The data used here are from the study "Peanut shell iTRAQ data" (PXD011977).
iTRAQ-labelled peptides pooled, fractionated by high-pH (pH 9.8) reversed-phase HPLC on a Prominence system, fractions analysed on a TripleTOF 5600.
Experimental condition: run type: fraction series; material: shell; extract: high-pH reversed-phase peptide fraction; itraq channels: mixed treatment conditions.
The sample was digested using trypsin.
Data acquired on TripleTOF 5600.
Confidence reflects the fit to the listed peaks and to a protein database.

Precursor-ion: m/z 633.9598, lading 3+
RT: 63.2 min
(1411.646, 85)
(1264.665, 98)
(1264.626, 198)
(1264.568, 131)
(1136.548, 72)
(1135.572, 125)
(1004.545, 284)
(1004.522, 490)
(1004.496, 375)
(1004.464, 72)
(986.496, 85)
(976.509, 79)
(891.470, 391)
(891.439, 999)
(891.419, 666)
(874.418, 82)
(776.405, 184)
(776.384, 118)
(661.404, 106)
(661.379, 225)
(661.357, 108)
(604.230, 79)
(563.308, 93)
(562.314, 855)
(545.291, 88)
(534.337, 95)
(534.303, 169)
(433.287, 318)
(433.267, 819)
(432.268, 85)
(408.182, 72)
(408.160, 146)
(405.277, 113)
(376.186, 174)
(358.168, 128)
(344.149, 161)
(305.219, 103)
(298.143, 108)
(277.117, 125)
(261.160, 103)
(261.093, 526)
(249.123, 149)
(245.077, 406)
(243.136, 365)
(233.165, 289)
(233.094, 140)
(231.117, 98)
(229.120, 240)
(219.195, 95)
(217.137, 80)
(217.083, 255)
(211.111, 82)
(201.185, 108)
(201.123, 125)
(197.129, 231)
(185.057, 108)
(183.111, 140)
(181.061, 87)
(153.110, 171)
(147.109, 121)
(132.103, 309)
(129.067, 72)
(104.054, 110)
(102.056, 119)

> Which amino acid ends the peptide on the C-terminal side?
L/I, that is, leucine or isoleucine.

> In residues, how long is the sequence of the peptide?
13 amino acid residues.

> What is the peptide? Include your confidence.
(itraq8)-QEVDDLMEFIDEI
Confidence: confident, 99%

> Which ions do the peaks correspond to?
891.44 -> b5; 562.31 -> b2; 433.27 -> b1; 1004.52 -> b6; 243.14 -> y2-H2O; 132.10 -> y1; 661.38 -> b3; 1264.63 -> b8; 776.41 -> b4; 376.19 -> FID internal; 344.15 -> EVD internal; 408.16 -> MEF internal; 358.17 -> y3-H2O; 1135.57 -> b7; 102.06 -> Imm-E; 405.28 -> a1; 104.05 -> Imm-M; 545.29 -> b2-NH3; 1411.65 -> b9; 986.50 -> b6-H2O; 874.42 -> b5-NH3

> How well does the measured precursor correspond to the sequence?
From the calculated m/z, 633.9781, an error of -28.9 ppm follows.

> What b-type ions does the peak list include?
b1, b2, b3, b4, b5, b6, b7, b8 and b9.

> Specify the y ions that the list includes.
y1.